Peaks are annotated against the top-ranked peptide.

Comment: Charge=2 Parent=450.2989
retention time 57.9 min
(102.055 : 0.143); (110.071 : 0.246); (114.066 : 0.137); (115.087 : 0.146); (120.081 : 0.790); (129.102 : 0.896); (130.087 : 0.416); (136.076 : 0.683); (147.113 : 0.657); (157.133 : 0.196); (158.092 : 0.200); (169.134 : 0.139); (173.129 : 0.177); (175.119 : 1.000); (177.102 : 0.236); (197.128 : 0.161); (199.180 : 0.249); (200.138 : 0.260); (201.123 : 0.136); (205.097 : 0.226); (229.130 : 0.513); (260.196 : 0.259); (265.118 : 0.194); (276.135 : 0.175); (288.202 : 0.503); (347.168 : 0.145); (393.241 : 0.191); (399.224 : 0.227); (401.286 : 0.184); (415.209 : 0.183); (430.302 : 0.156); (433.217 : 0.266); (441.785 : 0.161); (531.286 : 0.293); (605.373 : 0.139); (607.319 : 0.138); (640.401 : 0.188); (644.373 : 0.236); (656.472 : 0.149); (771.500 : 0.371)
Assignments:
y1-H2O 129.102
y1-NH3 130.087
y1 147.113
y2 260.196
int. DLLG 399.224
y4 430.302
precursor-NH3++ 441.785
b6 640.401
y6 656.472
y7 771.500
Best hit: KDLLGIIK, 0.99
Mods: none | Molecular formula: C42H78N10O11 | Monoisotopic mass: 898.5852 Da | Error: -2.1 ppm | Cleavages seen: 5 of 7 | Protein: Small ribosomal subunit protein mS31 (MRPS31, Q92665) | Species: Homo sapiens | Precursor neutral mass: 898.583 Da | Residues the ladder does not order: G5-I6

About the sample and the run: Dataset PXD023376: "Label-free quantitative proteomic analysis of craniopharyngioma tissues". Organism(s): Homo sapiens. Experimental condition: material: tumor tissue; clinical group: adamantinomatous craniopharyngioma. Cleaved with trypsin. The instrument was Q Exactive Plus, and the fragmentation method was HCD.